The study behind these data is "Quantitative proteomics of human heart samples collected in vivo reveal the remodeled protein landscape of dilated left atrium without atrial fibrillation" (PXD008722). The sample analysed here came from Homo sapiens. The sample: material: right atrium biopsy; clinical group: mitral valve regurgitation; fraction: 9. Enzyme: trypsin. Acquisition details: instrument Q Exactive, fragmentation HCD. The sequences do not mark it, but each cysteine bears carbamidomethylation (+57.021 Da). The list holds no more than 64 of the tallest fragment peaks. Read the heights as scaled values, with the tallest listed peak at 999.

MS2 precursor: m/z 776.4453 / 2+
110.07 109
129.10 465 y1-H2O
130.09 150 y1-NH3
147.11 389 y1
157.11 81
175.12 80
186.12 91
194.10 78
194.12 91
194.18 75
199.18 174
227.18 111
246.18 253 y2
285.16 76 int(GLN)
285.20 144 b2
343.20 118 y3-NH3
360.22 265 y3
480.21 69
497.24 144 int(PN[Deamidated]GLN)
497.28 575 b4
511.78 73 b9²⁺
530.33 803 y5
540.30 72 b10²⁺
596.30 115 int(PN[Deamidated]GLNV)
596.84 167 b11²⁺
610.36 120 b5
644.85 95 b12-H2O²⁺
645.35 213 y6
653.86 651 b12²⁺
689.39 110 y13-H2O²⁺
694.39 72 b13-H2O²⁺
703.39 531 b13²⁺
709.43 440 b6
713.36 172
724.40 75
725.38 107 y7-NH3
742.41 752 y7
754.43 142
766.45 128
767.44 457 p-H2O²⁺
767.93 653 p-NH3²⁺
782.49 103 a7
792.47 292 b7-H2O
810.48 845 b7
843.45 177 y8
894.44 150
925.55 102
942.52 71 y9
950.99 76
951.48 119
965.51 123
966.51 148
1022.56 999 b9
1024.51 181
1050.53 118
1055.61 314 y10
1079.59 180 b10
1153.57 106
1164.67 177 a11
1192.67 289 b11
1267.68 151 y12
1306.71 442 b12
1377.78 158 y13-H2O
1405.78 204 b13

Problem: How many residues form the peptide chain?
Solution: 14 amino acid residues.

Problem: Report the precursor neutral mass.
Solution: The neutral mass is 1550.876 Da, from (m/z − 1.00728) × 2.

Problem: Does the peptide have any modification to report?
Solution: Yes, the peptide bears deamidation on N9.

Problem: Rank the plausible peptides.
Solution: {"RKPDIVTPN[Deamidated]GLNVK": "99%"}

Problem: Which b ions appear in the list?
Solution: b2, b4, b5, b6, b7, b9, b10, b11, b12 and b13.

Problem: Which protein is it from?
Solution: Glycogen [starch] synthase, muscle (GYS1, P13807), residues 272 to 285.

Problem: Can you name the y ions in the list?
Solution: y1, y2, y3, y5, y6, y7, y8, y9, y10 and y12.

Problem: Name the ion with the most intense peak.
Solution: m/z: 1022.56 | Ion: b9 | Description: the first 9 residues (RKPDIVTPN), charge 1+